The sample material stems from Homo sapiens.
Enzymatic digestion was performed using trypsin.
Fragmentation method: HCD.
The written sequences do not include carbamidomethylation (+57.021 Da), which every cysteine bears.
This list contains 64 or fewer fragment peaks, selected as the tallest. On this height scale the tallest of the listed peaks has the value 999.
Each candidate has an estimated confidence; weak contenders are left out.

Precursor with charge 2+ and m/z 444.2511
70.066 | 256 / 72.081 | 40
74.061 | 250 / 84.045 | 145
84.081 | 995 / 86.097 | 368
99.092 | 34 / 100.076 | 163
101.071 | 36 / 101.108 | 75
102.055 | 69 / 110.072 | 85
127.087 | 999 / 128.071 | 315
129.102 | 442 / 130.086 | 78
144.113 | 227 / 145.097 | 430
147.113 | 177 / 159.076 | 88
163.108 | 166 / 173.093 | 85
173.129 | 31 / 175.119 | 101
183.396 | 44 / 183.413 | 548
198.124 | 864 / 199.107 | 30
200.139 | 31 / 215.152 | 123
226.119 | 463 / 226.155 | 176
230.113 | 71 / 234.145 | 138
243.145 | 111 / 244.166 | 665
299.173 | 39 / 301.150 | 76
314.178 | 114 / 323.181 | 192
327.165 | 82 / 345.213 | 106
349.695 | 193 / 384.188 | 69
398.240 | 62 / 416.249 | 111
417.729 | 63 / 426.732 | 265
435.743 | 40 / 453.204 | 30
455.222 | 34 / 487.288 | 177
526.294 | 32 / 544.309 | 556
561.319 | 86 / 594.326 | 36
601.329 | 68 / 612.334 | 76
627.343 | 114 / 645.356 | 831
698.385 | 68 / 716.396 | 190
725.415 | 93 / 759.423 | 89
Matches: {"(carb)-KATGAATPK": "98%"}
PTMs: carbamylation on the N-terminus
Molecular formula: C37H66N12O13
Calculated monoisotopic mass: 886.4872 Da
Intensity explained: 56%
Bond coverage: 8 of 8
Taxon: Homo sapiens
Measured neutral mass: 886.488 Da
Residues the ladder does not order: none
Peak annotations: 70.066 = Imm-P | 74.061 = Imm-T | 84.081 = Imm-K-NH3 | 101.108 = Imm-K | 129.102 = y1-H2O | 130.086 = y1-NH3 | 144.113 = a1 | 147.113 = y1 | 215.152 = a2 | 226.119 = b2-NH3 | 226.155 = y2-H2O | 230.113 = ATG internal | 243.145 = b2 | 244.166 = y2 | 301.150 = ATGA internal | 314.178 = y7-H2O++ | 323.181 = y7++ | 327.165 = b3-NH3 | 345.213 = y3 | 349.695 = y8-H2O++ | 384.188 = b4-NH3 | 398.240 = y4-H2O | 416.249 = y4 | 435.743 = p-NH3++ | 455.222 = b5-NH3 | 487.288 = y5 | 526.294 = y6-H2O | 544.309 = y6 | 627.343 = y7-H2O | 645.356 = y7 | 698.385 = y8-H2O | 716.396 = y8